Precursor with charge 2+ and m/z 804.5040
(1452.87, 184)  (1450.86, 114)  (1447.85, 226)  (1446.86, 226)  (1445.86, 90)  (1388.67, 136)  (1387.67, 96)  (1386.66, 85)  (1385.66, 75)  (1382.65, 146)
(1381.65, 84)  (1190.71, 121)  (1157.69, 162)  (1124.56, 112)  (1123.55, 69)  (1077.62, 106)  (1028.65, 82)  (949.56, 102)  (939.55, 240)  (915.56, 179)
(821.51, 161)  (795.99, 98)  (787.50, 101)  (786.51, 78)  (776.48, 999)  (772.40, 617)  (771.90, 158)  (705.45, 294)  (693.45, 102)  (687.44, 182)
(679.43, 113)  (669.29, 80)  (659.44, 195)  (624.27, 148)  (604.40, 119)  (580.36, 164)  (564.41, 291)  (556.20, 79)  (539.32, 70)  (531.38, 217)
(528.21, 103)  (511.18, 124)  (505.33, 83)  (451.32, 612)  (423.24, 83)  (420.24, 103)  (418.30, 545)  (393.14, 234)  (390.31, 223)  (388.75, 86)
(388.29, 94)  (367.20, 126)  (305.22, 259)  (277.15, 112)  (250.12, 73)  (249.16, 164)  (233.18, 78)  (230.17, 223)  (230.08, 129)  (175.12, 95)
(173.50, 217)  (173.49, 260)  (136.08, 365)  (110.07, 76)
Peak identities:
- y1, 451.32
- b1, 418.30
- intact tag, 305.22
- a1, 390.31
- b2, 531.38
- b3, 659.44
- b5, 915.56
- y2, 580.36
- b7, 1157.69
- y4, 821.51
- y7, 1190.71
- y6, 1077.62
- y5, 949.56
- y3, 693.45
- b4, 787.50
- precursor-NH3++, 795.99
- b6, 1028.65
- y6++, 539.32
Candidates, best first:
1. [TMTpro]-LIQQQLEK[TMTpro] | 99%
Error: +1.9 ppm | Backbone bonds with an ion: 7 of 7 | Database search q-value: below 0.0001 | Observed mass: 1606.993 Da

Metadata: The sample comes from Mus musculus. Peptides were produced with trypsin as the protease. Setup: Orbitrap Fusion, HCD.